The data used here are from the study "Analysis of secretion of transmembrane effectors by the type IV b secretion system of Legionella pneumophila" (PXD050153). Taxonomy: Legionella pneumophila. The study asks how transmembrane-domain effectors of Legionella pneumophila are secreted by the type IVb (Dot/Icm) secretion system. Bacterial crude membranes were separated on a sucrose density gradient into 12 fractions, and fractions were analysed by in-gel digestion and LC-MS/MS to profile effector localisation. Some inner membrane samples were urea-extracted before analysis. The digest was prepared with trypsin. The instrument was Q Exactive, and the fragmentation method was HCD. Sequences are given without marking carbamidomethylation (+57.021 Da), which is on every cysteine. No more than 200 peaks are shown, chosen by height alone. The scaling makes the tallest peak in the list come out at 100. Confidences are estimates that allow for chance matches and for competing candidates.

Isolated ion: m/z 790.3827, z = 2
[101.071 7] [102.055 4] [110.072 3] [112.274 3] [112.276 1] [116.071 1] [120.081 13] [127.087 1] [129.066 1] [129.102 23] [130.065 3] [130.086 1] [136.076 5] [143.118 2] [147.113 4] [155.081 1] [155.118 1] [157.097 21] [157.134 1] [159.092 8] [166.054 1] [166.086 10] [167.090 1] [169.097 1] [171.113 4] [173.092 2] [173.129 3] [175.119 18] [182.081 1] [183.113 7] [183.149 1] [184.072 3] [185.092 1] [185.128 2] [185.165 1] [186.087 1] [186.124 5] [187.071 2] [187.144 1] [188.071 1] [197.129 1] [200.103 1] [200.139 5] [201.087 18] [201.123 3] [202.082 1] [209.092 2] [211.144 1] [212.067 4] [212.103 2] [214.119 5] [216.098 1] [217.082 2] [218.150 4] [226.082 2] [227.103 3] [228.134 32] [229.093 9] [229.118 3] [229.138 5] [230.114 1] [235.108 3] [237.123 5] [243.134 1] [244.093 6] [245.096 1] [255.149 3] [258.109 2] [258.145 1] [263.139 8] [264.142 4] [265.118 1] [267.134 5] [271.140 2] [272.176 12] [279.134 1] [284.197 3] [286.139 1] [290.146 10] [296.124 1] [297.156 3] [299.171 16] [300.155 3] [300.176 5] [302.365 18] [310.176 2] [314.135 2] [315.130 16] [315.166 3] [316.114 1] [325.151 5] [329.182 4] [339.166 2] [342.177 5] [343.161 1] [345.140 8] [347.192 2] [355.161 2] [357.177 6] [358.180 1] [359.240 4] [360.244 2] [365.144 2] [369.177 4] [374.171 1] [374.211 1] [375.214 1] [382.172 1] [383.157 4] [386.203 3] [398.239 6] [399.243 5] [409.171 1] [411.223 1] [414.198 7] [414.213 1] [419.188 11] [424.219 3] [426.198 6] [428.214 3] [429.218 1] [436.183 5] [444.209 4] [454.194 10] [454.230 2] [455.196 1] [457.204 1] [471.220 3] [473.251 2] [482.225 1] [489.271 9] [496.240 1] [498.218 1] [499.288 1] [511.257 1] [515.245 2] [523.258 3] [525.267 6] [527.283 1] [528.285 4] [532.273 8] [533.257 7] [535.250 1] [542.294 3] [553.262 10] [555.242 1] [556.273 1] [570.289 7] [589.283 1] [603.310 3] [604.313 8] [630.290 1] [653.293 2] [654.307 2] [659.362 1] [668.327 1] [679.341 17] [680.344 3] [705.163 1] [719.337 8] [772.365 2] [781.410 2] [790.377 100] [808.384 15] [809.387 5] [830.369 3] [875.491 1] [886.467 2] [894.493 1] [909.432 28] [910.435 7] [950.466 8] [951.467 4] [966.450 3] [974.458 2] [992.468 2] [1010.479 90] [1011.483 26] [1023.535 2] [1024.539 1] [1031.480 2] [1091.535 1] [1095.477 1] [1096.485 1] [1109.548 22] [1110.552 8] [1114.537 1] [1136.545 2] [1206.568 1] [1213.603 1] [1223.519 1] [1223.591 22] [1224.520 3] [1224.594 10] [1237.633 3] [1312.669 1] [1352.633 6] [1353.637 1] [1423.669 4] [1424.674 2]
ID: GVAENVTTEFLEDR
P(correct): 99%
Lower-ranked matches: none found
Explained intensity: 54%
Cleavages seen: 12 of 13
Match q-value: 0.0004
Neutral mass: 1578.751 Da
Order not shown by the fragments: G1-V2
Marked peaks: 175.119 y1+ | 290.146 y2+ | 419.188 y3+ | 532.273 y4+ | 679.341 y5+ | 808.384 y6+ | 909.432 y7+ | 1010.479 y8+ | 1109.548 y9+ | 1223.591 y10+ | 1352.633 y11+ | 1423.669 y12+ | 157.097 b2+ | 228.134 b3+ | 357.177 b4+ | 471.220 b5+ | 570.289 b6+ | 515.245 y4-NH3+ | 992.468 y8-H2O+ | 1091.535 y9-H2O+ | 1206.568 y10-NH3+ | 339.166 b4-H2O+ | 454.194 b5-NH3+ | 553.262 b6-NH3+ | 654.307 b7-NH3+ | 129.102 a2+ | 200.139 a3+ | 329.182 a4+ | 542.294 a6+ | 143.118 int. VA-CO | 171.113 int. VA | 173.092 int. AE-CO | 173.129 int. VT-CO | 183.113 int. VT-H2O | 186.124 int. NV-CO | 201.087 int. AE | 201.123 int. VT | 214.119 int. NV | 216.098 int. EN-CO | 226.082 int. EN-H2O | 243.134 int. LE | 244.093 int. EN | 297.156 int. NVT-H2O | 300.155 int. VAE | 315.130 int. AEN | 315.166 int. NVT | 325.151 int. ENV-H2O | 343.161 int. ENV | 414.198 int. VAEN | 444.209 int. ENVT | 102.055 immonium E | 120.081 immonium F | 229.138 b3+ M+1 | 245.096 int. EN M+1 | 358.180 b4+ M+1 | 455.196 b5-NH3+ M+1 | 680.344 y5+ M+1 | 809.387 y6+ M+1 | 910.435 y7+ M+1 | 1011.483 y8+ M+1 | 1110.552 y9+ M+1 | 1224.594 y10+ M+1 | 1353.637 y11+ M+1 | 1424.674 y12+ M+1